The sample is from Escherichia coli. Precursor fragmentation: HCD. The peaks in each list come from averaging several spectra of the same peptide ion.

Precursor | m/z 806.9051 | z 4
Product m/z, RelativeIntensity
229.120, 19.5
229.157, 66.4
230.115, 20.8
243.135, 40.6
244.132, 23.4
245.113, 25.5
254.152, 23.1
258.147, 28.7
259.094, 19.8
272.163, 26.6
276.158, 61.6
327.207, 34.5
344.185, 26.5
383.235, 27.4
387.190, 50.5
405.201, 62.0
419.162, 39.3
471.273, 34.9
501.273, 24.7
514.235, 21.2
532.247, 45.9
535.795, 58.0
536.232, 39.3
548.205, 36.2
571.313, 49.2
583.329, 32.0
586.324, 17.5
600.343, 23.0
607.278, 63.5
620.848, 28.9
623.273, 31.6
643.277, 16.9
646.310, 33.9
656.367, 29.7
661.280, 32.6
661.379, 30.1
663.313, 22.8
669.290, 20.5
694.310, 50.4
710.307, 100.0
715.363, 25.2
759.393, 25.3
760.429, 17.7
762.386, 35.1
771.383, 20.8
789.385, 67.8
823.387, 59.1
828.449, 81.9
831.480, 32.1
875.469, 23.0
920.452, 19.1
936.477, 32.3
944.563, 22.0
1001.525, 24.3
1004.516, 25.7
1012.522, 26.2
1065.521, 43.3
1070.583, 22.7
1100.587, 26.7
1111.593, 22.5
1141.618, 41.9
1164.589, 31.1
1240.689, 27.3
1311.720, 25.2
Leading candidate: [+42.0106]-SITKDQIIEAVAAM[+15.9949]SVMDVVELISAM[+15.9949]EEK (toss-up, 50%); else [+42.0106]-SITKDQIIEAVAAMSVM[+15.9949]DVVELISAM[+15.9949]EEK (toss-up, 50%)
Ion assignments, assuming the first: 229.12 is VE internal | 243.14 is b2 | 244.13 is KD internal | 254.15 is ISA-18 internal | 258.15 is y2-18 | 259.09 is EE internal | 272.16 is ISA internal | 276.16 is y2 | 344.19 is b3 | 387.19 is y3-18 | 405.20 is y3 | 471.27 is b8^2 | 535.80 is b9^2 | 571.31 is b10^2 | 620.85 is b11^2 | 623.27 is y5 | 646.31 is y6-64 | 656.37 is b12^2 | 710.31 is y6 | 715.36 is b6 | 759.39 is y7-64 | 823.39 is y7 | 828.45 is b7 | 936.48 is y8 | 1001.53 is y9-64 | 1065.52 is y9 | 1070.58 is b9 | 1100.59 is y10-64 | 1141.62 is b10 | 1164.59 is y10 | 1240.69 is b11 | 1311.72 is b12